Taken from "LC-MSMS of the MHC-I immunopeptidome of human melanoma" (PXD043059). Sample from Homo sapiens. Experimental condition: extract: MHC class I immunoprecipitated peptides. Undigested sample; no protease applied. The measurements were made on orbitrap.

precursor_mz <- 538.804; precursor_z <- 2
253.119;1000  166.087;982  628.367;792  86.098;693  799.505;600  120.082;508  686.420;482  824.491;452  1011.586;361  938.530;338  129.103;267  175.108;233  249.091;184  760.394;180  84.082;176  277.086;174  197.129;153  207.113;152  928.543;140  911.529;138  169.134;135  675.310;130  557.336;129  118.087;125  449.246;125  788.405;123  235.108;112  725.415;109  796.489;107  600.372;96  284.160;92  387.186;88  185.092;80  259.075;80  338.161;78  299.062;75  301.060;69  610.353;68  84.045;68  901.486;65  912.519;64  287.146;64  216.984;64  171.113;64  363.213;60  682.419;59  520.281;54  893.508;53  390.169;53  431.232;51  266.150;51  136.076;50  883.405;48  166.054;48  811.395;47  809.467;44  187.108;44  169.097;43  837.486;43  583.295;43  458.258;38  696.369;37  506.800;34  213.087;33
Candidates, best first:
#1 KLTDVAPVSF 99%
Modifications: none; Formula: C50H81N11O15; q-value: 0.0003; Protein match: Apolipoprotein L1 (APOL1, O14791); Taxon: Homo sapiens; Precursor neutral mass: 1075.593 Da
Assignments: y1 (166.087), y2 (253.119), y4 (449.246), y5 (520.281), b4 (458.258), b5 (557.336), b6 (628.367), b7 (725.415), b7²⁺ (363.213), b8 (824.491), b9 (911.529), y2-H2O (235.108), y4-H2O (431.232), b6-H2O (610.353), b9-H2O (893.508), a6 (600.372), int. AP (169.097), int. PV-CO (169.134), int. VA (171.113), int. VS (187.108), int. PV (197.129), int. PVS-H2O (266.150), int. PVS (284.160), int. TDVA (387.186), immonium K-NH3 (84.082), immonium L/I (86.098), immonium F (120.082)
Another precursor seems to contribute: M[Oxidation]EIERILGV, 2+, precursor 538.30. Ions: y1 (118.087), y2 (175.108), b2 (277.086), b3 (390.169), y6 (686.420), b6 (788.405), y7 (799.505), b7 (901.486), y8 (928.543)